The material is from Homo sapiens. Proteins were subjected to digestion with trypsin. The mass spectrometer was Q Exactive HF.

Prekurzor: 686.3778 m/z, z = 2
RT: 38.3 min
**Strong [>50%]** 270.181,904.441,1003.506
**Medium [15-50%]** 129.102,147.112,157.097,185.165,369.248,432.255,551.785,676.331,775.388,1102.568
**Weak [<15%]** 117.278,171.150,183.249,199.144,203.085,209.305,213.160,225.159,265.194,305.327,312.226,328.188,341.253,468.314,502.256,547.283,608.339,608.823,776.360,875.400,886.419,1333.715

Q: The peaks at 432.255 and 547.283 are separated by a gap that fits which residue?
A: Gap of 115.028 observed, consistent with residue mass 115.027 for aspartate (D).

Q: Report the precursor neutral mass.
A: Applying (m/z − 1.00728) × 2 yields 1370.741 Da.

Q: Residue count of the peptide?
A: 12 residues.

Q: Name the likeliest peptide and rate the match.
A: GVIVVEVEDREK
Posterior probability: 99%

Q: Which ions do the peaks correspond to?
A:
* 147.112 = y1 +K
* 432.255 = y3 +RE
* 547.283 = y4 +D
* 676.331 = y5 +E
* 775.388 = y6 +V
* 904.441 = y7 +E
* 1003.506 = y8 +V
* 502.256 = y8²⁺
* 1102.568 = y9 +V
* 551.785 = y9²⁺
* 608.339 = y10²⁺ +I
* 157.097 = b2 +GV
* 270.181 = b3 +I
* 369.248 = b4 +V
* 468.314 = b5 +V
* 886.419 = y7-H2O
* 129.102 = a2
* 341.253 = a4
* 171.150 = internal VV-CO
* 185.165 = internal VI-CO
* 199.144 = internal VV
* 213.160 = internal VI
* 312.226 = internal VIV
* 328.188 = internal VVE

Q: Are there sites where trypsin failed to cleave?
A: The missed-cleavage count is 1, with no cut after R10.

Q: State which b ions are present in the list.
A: b2, b3, b4 and b5.

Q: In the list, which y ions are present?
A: y1, y3, y4, y5, y6, y7, y8, y9 and y10.